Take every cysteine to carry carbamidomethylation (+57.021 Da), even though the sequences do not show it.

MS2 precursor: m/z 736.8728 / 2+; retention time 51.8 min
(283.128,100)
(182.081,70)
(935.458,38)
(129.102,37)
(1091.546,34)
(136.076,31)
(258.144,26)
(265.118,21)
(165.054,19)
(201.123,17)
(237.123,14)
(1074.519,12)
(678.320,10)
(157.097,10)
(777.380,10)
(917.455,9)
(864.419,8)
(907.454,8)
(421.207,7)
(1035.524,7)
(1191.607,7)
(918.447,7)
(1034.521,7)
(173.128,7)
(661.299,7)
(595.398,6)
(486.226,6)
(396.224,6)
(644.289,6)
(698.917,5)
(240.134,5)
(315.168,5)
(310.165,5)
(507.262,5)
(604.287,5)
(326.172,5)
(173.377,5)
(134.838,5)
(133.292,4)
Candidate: KYSQGNVSAVGVTY
Estimated confidence: almost certain, 99%
Formula: C65H101N17O22
Calculated monoisotopic mass: 1471.7307 Da
Precursor error: +0.2 ppm
Explained intensity: 79%
Peptide ends: one end was not made by the enzyme
Order taken from the database: K1-N6
Fragment assignments: int. VG-28 = 129.102 | imm(Y) = 136.076 | int. VG = 157.097 | int. VT-28 = 173.128 | y1 = 182.081 | int. VT = 201.123 | int. VSA-18 = 240.134 | int. VSA = 258.144 | y2-18 = 265.118 | y2 = 283.128 | int. SAVG = 315.168 | y4-18 = 421.207 | b6-17 = 661.299 | b6 = 678.320 | b7 = 777.380 | b8 = 864.419 | b9 = 935.458 | b10 = 1034.521 | b10+i = 1035.524 | b11-17 = 1074.519 | b11 = 1091.546

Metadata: Peptides were produced with trypsin as the protease. Source instrument: Q Exactive HF.